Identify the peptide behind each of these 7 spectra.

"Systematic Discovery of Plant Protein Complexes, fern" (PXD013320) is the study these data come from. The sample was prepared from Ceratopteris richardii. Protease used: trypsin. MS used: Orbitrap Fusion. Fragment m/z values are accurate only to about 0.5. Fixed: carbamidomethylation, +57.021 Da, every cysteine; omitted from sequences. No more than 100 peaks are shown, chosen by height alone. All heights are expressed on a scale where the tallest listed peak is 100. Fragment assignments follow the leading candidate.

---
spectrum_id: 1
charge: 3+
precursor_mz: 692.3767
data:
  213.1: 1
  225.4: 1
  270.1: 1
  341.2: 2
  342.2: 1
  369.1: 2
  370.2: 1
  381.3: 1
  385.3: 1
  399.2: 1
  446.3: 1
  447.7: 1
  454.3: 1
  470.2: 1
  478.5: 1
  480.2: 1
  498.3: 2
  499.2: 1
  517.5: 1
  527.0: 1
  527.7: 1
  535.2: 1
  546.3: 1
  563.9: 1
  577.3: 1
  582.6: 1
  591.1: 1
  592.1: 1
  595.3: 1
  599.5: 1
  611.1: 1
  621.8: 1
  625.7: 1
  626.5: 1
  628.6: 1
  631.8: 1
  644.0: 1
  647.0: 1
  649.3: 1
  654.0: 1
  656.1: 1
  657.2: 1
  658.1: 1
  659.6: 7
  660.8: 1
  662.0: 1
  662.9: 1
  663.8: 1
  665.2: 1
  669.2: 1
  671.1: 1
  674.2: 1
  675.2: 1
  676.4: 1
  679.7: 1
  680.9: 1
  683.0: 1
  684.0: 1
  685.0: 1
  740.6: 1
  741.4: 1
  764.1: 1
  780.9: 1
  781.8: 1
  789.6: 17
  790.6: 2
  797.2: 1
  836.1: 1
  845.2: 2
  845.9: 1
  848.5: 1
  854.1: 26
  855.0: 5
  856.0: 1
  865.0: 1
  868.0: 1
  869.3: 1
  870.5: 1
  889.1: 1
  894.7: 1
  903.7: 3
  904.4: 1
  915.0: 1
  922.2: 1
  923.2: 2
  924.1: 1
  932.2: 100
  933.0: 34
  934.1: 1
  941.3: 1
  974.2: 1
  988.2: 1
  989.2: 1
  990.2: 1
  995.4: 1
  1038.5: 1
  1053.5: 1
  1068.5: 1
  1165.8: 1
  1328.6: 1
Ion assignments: y16(2+) 789.6 | y17(2+) +E 854.1 | y18(2+) +V 903.7 | y19(2+) +G 932.2 | y20(3+) +I 659.6
Candidate sequences: {"VIGVEPTESSVLSGGKPGPHK": "very likely"}
Protein match: Cysteine synthase (KP509_03G091800, A0A8T2V619)

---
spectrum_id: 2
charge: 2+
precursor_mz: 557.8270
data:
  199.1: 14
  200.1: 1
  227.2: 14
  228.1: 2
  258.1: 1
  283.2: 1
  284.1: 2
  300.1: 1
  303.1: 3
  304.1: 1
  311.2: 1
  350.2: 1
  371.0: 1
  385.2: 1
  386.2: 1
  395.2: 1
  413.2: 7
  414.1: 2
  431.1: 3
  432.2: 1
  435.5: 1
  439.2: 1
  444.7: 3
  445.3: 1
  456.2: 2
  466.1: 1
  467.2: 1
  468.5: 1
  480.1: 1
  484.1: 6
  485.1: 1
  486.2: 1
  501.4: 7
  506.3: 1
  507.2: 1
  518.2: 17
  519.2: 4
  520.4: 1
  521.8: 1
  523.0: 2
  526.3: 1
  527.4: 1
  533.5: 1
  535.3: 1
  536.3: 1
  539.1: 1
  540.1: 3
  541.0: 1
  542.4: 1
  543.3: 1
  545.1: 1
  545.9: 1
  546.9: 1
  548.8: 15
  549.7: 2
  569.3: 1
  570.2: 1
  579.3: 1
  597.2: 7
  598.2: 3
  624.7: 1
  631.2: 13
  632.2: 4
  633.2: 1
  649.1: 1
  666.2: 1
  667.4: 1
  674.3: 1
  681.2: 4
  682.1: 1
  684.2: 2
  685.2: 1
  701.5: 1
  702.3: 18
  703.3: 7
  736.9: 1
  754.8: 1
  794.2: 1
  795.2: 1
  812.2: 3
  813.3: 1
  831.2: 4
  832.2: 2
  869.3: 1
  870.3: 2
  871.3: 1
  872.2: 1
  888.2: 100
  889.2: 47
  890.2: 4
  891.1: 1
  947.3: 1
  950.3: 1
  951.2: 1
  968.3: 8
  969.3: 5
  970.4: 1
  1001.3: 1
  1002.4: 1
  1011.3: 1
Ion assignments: y3 +GVK 303.1 | y4 +Q 431.1 | y5 +S 518.2 | y6 +L 631.2 | y7 +A 702.3 | y8 +E 831.2 | y9 +G 888.2 | y9(2+) 444.7 | b2 +LI 227.2 | b5 +GEA 484.1 | b6 +L 597.2 | b8 +SQ 812.2 | b10 +GV 968.3 | a2 199.1 | parent-H2O(2+) 548.8 | y4 13C 432.2 | b5 13C 485.1 | y5 13C 519.2 | b6 13C 598.2 | y6 13C 632.2 | y7 13C 703.3 | b8 13C 813.3 | y8 13C 832.2 | y9 13C 889.2 | b10 13C 969.3
Candidate sequences: {"LIGEALSQGVK": "near certain"}
Protein match: Uncharacterized protein (KP509_26G047300, A0A8T2RKF7)

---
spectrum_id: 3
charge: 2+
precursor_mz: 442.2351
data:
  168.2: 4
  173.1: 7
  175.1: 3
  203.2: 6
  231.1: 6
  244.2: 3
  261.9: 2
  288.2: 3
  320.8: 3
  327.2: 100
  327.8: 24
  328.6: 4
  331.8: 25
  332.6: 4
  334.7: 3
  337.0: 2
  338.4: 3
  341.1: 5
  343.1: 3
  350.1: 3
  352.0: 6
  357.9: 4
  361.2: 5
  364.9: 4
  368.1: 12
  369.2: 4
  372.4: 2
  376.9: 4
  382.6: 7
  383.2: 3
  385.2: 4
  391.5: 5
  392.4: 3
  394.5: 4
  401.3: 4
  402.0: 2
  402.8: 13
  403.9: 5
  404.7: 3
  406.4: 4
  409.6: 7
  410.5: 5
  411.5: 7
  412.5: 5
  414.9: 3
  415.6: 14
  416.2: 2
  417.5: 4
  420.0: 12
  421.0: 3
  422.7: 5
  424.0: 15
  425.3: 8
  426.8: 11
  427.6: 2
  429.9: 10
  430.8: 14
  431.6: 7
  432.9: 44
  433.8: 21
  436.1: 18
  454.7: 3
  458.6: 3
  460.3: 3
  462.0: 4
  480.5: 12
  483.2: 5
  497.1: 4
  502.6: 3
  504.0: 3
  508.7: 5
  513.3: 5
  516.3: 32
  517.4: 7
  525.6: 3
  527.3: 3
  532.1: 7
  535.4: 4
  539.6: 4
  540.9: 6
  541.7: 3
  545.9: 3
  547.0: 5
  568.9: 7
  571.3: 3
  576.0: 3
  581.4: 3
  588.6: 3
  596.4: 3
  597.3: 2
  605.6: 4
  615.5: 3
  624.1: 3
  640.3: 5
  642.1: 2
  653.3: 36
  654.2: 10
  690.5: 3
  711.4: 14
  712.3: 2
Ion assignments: y1 +R 175.1 | y2 +L 288.2 | y3 +I 401.3 | y4 +D 516.3 | y5 +H 653.3 | y5(2+) 327.2 | b2 +TE 231.1 | b3 +H 368.1 | b4 +D 483.2 | b3-H2O 350.1 | parent-H2O(2+) 432.9 | b3 13C 369.2 | y4 13C 517.4 | y5 13C 654.2
Candidate sequences: {"TEHDILR": "near certain"}
Protein match: (S)-2-hydroxy-acid oxidase (KP509_03G078000, A0A8T2V498)

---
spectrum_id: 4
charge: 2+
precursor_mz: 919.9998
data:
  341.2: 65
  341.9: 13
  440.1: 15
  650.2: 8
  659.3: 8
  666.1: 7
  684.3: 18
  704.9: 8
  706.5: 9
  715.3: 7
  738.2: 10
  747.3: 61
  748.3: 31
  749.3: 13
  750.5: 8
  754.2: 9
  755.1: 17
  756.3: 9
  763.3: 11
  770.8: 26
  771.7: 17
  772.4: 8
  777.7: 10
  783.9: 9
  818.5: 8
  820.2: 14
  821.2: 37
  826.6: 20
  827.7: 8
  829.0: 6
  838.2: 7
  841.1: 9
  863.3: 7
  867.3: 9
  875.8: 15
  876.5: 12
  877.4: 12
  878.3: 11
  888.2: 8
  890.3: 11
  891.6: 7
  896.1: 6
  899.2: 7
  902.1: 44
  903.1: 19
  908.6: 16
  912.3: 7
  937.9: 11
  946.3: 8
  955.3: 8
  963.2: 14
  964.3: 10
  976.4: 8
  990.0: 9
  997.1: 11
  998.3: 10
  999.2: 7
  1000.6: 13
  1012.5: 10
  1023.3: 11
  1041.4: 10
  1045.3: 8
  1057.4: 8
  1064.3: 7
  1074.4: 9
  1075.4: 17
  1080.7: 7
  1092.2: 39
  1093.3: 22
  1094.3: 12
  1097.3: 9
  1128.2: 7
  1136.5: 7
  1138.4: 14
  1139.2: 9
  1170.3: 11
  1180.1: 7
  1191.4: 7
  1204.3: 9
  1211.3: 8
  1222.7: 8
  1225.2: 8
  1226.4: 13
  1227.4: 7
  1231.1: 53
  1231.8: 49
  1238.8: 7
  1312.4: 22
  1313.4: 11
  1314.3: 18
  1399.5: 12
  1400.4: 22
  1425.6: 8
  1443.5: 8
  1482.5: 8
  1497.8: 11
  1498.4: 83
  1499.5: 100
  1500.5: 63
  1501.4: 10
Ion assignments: y3 +PPK 341.2 | y4 +V 440.1 | y6 +PI 650.2 | y7 +P 747.3 | y9 +FE 1023.3 | y10 +D 1138.4 | y12 +SS 1312.4 | y13 +L 1425.6 | b9 963.2 | b10 +E 1092.2 | b13 +PPI 1399.5 | b14 +V 1498.4 | b7-NH3 684.3 | b9-NH3 946.3 | b10-H2O 1074.4 | b10-NH3 1075.4 | a10 1064.3 | y8 or y16(2+) 876.5 | y7 13C 748.3 | b9 13C 964.3 | b10 13C 1093.3 | y10 13C 1139.2 | y12 13C 1313.4
Candidate sequences: {"SVNLLSSDFEPPIVPPK": "near certain"}
Protein match: Calnexin (KP509_17G045700, A0A8T2SXH7)

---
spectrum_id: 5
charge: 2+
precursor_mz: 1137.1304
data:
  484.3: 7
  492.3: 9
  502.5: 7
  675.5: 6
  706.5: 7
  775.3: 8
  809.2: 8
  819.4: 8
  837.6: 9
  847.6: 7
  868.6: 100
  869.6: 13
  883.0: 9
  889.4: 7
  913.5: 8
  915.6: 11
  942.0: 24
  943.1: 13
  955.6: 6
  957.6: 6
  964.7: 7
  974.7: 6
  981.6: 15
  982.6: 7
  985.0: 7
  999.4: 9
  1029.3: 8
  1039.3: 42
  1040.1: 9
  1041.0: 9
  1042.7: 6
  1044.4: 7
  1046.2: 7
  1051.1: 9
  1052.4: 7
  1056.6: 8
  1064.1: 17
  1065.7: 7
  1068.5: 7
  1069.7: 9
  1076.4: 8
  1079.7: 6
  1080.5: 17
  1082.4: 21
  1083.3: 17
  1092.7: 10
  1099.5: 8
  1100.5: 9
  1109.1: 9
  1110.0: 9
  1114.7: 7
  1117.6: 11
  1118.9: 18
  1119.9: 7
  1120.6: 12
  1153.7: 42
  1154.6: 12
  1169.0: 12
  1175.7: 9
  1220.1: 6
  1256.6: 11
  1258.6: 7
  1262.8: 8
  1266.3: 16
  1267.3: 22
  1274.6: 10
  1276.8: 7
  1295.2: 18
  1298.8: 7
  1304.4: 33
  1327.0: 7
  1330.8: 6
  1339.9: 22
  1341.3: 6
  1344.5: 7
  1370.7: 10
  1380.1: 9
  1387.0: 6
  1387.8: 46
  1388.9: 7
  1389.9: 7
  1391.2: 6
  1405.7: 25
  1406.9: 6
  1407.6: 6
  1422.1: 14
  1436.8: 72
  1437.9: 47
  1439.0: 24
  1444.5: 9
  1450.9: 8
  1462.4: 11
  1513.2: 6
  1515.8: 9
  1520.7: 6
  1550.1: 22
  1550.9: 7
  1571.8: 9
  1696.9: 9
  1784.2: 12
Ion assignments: y8 868.6 | y9 +I 981.6 | y10 +T 1082.4 | y11 +A 1153.7 | y13 +SV 1339.9 | y14 +P 1436.8 | y15 +L 1550.1 | y16 +F 1696.9 | y17 +S 1784.2 | y18(2+) +V 942.0 | b8 837.6 | b11 +PSV 1120.6 | b14 +ATI 1405.7 | y9-NH3 964.7 | y10-NH3 1065.7 | b7-H2O 706.5 | b8-H2O 819.4 | b13-H2O 1274.6 | b14-H2O 1387.8 | b16-H2O 1571.8 | y8 13C 869.6 | y9 13C 982.6 | y10 13C 1083.3 | y11 13C 1154.6 | b14-H2O 13C 1388.9 | b14 13C 1406.9 | y14 13C 1437.9
Candidate sequences: {"FGSVVSFLPSVATIPSPEVIAR": "very likely"}
Protein match: F-ATPase gamma subunit (KP509_04G095200, A0A8T2UZC2)

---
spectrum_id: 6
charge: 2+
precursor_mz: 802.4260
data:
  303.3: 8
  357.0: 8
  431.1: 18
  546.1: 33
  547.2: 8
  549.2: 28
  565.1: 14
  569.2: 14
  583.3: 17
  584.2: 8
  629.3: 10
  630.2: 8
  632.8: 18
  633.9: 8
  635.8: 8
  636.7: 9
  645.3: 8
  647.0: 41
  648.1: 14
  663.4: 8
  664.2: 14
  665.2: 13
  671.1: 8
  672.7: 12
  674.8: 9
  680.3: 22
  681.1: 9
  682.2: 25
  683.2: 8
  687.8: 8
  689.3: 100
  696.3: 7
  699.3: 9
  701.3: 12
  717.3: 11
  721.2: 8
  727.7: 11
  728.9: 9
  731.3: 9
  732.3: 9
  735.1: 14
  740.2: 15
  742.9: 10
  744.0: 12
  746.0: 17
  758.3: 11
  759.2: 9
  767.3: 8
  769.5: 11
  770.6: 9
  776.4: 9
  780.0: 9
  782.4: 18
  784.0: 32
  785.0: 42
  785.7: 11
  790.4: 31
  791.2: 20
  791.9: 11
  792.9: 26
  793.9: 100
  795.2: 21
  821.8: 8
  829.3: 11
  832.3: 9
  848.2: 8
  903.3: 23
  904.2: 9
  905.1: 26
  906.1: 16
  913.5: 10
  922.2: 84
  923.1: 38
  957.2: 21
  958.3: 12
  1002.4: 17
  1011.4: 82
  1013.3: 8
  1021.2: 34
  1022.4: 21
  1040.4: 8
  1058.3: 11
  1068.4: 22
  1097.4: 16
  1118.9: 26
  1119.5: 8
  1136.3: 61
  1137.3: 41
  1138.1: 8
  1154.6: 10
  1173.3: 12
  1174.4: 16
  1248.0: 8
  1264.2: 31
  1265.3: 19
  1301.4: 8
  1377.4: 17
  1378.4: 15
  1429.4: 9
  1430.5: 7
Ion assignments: y3 +QQR 431.1 | y4 +D 546.1 | y5 +T 647.0 | y7 +QF 922.2 | y8 +V 1021.2 | y9 +D 1136.3 | y10 +Q 1264.2 | y11 +L 1377.4 | y11(2+) 689.3 | b6 682.2 | b8 +QF 957.2 | b9 +T 1058.3 | b10 +D 1173.3 | b11 +Q 1301.4 | b12 +Q 1429.4 | y7-NH3 905.1 | b5-H2O 565.1 | b6-H2O 664.2 | b9-H2O 1040.4 | y4 13C 547.2 | y5 13C 648.1 | b6 13C 683.2 | y7-NH3 13C 906.1 | y7 13C 923.1 | b8 13C 958.3 | y8 13C 1022.4 | y9 13C 1137.3 | y10 13C 1265.3 | y11 13C 1378.4 | b12 13C 1430.5
Candidate sequences: {"ILLQDVQFTDQQR": "near certain"}

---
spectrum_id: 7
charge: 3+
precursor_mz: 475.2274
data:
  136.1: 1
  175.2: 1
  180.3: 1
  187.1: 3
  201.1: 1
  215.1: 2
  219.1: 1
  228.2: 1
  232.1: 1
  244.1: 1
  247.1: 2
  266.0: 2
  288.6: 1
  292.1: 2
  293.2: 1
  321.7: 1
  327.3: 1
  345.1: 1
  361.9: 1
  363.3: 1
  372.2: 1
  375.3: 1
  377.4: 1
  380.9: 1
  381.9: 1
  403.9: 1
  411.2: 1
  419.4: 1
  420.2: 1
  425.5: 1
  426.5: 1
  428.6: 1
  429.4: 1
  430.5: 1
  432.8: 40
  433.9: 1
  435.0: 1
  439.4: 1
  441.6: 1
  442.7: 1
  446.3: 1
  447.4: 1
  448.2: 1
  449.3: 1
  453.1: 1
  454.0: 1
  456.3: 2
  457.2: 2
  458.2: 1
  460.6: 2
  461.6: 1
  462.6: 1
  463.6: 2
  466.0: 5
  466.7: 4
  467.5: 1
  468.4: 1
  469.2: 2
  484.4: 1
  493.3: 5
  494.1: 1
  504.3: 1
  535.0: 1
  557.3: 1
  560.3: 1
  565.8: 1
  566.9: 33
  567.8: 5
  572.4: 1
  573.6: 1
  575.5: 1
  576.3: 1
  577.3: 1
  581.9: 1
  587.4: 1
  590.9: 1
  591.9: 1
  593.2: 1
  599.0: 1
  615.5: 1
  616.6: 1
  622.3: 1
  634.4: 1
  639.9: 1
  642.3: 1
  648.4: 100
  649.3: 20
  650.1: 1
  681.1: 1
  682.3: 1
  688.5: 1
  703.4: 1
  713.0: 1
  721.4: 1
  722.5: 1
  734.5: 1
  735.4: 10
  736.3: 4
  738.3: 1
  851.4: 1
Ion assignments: y8(2+) 493.3 | y9(2+) +F 566.9 | y10(2+) +Y 648.4 | y10(3+) 432.8 | y11(3+) +A 456.3 | b3 +GAY 292.1
Candidate sequences: {"GAYFELTNM(+15.99)HPK": "very likely"}
Protein match: Aminotransferase class I/classII large domain-containing protein (KP509_25G051100, A0A8T2RS63)